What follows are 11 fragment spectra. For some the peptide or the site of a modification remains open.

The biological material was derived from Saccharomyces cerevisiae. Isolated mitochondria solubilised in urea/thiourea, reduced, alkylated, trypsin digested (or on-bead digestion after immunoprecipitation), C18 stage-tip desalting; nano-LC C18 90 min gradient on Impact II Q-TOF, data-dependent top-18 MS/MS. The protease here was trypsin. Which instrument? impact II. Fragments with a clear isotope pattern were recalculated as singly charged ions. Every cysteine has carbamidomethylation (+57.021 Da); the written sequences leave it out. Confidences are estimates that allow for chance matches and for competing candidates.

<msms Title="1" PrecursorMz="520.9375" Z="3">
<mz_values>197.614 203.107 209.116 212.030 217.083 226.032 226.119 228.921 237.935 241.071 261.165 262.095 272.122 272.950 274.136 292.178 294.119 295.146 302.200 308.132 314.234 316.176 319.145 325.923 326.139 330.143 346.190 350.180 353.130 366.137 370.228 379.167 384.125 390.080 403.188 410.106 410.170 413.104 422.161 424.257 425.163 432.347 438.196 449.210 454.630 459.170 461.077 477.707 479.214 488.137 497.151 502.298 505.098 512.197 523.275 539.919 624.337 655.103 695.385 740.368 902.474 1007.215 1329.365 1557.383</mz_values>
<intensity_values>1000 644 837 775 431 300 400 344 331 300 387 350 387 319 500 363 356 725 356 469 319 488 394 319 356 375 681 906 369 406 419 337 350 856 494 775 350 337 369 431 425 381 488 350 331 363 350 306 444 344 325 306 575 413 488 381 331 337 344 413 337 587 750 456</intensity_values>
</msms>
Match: FFDISLVDSYLNK (0.90)
Modifications: none | Precursor error: +2.2 ppm | Matched intensity: 5% | Backbone bonds with an ion: 3 of 12 | Taxon: Saccharomyces cerevisiae | Precursor neutral mass: 1559.791 Da | Order taken from the database: I4-D8, S9-K13
Matched peaks: b2 295.146; b3 410.170; y5 624.337

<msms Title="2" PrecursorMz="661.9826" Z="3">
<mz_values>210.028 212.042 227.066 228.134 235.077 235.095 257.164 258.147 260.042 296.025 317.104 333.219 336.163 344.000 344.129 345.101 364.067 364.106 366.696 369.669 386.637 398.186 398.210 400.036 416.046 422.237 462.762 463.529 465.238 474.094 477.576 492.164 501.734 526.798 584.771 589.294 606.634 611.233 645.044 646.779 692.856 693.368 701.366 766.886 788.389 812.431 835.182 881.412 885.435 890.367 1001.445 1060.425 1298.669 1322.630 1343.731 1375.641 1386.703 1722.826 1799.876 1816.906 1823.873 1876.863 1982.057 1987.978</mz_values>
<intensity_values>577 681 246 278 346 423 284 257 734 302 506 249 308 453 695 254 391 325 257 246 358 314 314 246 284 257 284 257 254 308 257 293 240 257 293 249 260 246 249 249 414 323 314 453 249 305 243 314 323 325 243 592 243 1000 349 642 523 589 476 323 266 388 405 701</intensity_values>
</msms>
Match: CTYGTGCFLLYNTGTKK (0.90)
Modifications: only the fixed ones | Precursor error: +1.5 ppm | Matched intensity: 7% | Backbone bonds with an ion: 2 of 16 | Taxon: Saccharomyces cerevisiae | Precursor neutral mass: 1982.926 Da | Order taken from the database: C1-T5, G6-L9, L10-K17
Matched peaks: y8++ 462.762; y12-NH3++ 692.856; y12++ 701.366; b9 1060.425

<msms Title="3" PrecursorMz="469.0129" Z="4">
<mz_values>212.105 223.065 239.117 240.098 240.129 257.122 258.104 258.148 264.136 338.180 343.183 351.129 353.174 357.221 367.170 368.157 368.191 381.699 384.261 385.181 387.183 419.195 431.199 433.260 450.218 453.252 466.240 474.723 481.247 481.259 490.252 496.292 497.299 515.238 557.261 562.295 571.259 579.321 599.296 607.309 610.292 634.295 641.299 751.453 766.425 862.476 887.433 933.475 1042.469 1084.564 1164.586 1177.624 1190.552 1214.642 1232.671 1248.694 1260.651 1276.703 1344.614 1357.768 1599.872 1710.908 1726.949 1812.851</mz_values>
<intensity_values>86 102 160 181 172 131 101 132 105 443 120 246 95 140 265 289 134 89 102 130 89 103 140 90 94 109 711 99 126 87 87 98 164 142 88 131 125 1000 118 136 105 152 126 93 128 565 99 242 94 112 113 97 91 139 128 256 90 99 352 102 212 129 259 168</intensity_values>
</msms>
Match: QQQLQEKKPSVLQYR (0.90)
Modifications: none | Precursor error: +0.4 ppm | Matched intensity: 41% | Backbone bonds with an ion: 6 of 14 | Taxon: Saccharomyces cerevisiae | Precursor neutral mass: 1872.022 Da | Order taken from the database: L4-K8, P9-V11, Y14-R15
Matched peaks: b2-NH3 240.098; b2 257.122; y2 338.180; b3-H2O 367.170; b3-NH3 368.157; b3 385.181; y3 466.240; y4-NH3 562.295; y4 579.321; y7 862.476; b10-H2O 1177.624; b11-H2O 1276.703; y13-NH3 1599.872; y14-H2O 1726.949

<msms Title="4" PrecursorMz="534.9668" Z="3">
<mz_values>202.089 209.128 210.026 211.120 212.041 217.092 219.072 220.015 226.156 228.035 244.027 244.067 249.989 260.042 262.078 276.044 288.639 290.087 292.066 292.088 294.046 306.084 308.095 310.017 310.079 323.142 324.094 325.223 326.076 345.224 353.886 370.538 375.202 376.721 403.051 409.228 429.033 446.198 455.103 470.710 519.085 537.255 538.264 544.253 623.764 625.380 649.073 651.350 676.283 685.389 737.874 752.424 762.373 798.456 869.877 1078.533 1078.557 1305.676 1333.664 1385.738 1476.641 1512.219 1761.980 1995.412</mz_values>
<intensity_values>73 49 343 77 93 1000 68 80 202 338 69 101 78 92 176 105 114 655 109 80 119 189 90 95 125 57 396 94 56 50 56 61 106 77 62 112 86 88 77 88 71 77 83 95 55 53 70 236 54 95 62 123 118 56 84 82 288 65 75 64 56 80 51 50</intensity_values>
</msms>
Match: SLPKVPTTQYLEAR (0.60)
Precursor neutral mass: 1601.879 Da
Matched peaks: y3 375.202; y5 651.350; y6-NH3 762.373; y9 1078.557; y12-NH3 1385.738

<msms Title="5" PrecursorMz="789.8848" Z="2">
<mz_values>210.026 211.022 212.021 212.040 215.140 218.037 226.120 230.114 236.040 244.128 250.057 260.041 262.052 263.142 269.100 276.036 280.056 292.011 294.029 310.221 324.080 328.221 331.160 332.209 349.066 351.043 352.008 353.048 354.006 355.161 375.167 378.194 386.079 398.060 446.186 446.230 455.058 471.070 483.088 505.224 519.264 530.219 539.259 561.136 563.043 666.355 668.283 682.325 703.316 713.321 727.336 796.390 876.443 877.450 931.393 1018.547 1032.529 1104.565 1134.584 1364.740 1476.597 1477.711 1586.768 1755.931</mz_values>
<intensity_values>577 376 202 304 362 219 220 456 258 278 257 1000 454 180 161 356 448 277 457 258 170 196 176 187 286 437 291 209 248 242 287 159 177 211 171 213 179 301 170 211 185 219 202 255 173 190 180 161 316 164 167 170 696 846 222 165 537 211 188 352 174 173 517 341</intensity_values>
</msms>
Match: TQTDTGVPQLEFDK (0.90)
Modifications: none | Precursor error: -1.4 ppm | Matched intensity: 13% | Backbone bonds with an ion: 6 of 13 | Taxon: Saccharomyces cerevisiae | Precursor neutral mass: 1577.755 Da | Order taken from the database: G6-V7, P8-K14
Matched peaks: b2 230.114; y2-H2O 244.128; b3 331.160; b4 446.186; y7 876.443; y9 1032.529; y13 1477.711

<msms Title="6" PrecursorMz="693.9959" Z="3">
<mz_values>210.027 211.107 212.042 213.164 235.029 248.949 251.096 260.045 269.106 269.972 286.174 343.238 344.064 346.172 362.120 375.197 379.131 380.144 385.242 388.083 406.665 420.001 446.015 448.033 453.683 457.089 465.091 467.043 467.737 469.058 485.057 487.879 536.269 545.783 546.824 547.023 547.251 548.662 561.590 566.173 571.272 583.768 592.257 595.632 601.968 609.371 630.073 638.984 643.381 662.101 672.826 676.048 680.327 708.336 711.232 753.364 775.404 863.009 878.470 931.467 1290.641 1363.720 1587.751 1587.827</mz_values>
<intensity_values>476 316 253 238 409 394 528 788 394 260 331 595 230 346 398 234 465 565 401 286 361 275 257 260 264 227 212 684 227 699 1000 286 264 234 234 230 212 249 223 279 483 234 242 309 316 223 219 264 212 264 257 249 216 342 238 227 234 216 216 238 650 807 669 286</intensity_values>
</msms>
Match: YDTIVEAFGLCSHEDPVK (0.90)
Modifications: only the fixed ones | Precursor error: +1.9 ppm | Matched intensity: 11% | Backbone bonds with an ion: 5 of 17 | Taxon: Saccharomyces cerevisiae | Precursor neutral mass: 2078.966 Da | Order taken from the database: Y1-T3, V5-E6, A7-F8, G9-D15, P16-K18
Matched peaks: y3 343.238; b3 380.144; y10++ 571.272; y12++ 680.327; y14 1587.751

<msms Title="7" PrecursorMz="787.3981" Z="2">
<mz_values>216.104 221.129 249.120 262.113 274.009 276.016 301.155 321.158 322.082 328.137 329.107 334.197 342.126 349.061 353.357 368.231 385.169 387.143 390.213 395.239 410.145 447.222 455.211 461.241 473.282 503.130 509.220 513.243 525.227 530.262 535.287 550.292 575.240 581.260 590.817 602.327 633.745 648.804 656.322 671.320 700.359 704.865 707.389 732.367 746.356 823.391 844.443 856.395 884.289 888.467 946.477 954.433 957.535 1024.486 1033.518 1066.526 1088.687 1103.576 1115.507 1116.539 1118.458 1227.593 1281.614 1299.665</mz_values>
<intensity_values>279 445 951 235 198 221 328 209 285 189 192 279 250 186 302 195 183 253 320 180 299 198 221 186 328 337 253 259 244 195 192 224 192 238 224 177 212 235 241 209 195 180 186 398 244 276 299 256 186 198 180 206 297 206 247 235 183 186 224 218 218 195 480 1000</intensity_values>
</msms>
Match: TFLFEILEASM[+15.9949]EK (0.90)
Modifications: oxidation on M11 | Precursor error: +4.5 ppm | Matched intensity: 11% | Backbone bonds with an ion: 3 of 12 | Taxon: Saccharomyces cerevisiae | Precursor neutral mass: 1572.782 Da | Order taken from the database: T1-F2, L3-I6, L7-E8, A9-K13
Matched peaks: a2 221.129; b2 249.120; y5 581.260; y7 823.391

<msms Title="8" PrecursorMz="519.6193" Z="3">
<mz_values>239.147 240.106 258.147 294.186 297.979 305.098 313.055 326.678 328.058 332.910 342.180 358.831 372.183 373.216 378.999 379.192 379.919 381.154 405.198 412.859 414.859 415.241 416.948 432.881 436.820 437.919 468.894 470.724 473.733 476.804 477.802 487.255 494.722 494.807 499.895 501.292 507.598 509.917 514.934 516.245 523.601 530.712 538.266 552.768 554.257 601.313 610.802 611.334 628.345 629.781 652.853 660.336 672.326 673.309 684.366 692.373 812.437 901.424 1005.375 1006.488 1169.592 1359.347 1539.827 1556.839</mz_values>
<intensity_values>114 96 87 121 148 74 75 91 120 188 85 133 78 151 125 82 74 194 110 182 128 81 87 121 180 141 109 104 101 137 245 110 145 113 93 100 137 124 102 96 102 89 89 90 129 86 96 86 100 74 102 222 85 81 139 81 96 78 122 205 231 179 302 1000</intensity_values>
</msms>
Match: VRAEEVQKEELAR (0.60)
Precursor neutral mass: 1555.836 Da
Matched peaks: b2-NH3 239.147; y6++ 373.216; b6 684.366; b7 812.437; prec 1556.839

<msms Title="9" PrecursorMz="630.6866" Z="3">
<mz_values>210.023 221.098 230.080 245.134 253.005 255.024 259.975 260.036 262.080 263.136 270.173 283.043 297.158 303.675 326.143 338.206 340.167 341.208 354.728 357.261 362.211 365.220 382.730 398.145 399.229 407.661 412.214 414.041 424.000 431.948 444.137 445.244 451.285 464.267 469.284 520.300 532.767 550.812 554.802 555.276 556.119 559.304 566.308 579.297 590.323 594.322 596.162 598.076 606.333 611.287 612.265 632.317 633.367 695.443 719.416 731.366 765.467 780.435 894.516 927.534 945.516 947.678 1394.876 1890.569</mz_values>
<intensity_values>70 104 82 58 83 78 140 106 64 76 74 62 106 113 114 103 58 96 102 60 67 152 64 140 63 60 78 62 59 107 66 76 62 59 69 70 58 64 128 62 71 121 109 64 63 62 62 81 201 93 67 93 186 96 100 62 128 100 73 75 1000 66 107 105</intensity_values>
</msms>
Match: QIIINISYPELFLNGR (0.90)
Modifications: none | Precursor error: -1.6 ppm | Matched intensity: 29% | Backbone bonds with an ion: 5 of 15 | Taxon: Saccharomyces cerevisiae | Precursor neutral mass: 1889.038 Da | Order taken from the database: Q1-I6, P9-E10, F12-R16
Matched peaks: y5++ 303.675; b3-NH3 338.206; b4-NH3 451.285; y9++ 554.802; y5 606.333; b6 695.443; y6 719.416; b8-H2O 927.534; y8 945.516

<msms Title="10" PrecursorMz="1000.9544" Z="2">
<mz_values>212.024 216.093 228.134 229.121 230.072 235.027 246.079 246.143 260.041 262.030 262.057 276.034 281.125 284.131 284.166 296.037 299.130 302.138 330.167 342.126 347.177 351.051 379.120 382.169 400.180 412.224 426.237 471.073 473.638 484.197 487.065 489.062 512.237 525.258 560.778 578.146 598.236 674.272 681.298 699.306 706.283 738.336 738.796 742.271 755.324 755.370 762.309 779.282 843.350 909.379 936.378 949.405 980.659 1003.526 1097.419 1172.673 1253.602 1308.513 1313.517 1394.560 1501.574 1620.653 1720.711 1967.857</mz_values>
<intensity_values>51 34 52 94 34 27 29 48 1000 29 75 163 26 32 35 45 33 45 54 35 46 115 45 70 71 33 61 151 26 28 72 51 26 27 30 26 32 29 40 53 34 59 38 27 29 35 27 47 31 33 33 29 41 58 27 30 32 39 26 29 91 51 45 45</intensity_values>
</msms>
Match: LNPTSNGAGNNGNNNNTTNL (0.60)
Precursor neutral mass: 1999.894 Da
Matched peaks: b2 228.134; y2-NH3 229.121; y2 246.143; y3-NH3 330.167; b4 426.237; b8-NH3 738.336; b8 755.370

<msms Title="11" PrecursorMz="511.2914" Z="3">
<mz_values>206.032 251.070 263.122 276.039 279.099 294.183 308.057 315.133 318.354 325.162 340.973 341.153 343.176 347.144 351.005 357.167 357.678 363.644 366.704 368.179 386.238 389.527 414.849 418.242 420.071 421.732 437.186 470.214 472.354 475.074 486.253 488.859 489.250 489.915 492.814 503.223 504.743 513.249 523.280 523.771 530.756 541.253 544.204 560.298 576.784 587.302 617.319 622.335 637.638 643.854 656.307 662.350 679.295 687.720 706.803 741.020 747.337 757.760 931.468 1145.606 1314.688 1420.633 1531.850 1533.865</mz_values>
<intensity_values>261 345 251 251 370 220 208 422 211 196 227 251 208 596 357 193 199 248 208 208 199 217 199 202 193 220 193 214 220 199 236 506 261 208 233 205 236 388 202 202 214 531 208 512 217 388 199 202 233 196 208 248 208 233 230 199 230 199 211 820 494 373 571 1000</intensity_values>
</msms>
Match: RQQFKENEILVK (0.90)
Modifications: none | Precursor error: +0.4 ppm | Matched intensity: 10% | Backbone bonds with an ion: 5 of 11 | Taxon: Saccharomyces cerevisiae | Precursor neutral mass: 1530.852 Da | Order taken from the database: R1-F4, K5-N7, V11-K12
Matched peaks: y4 472.354; b8++ 530.756; b4 560.298; b9++ 587.302; b10++ 643.854; b7 931.468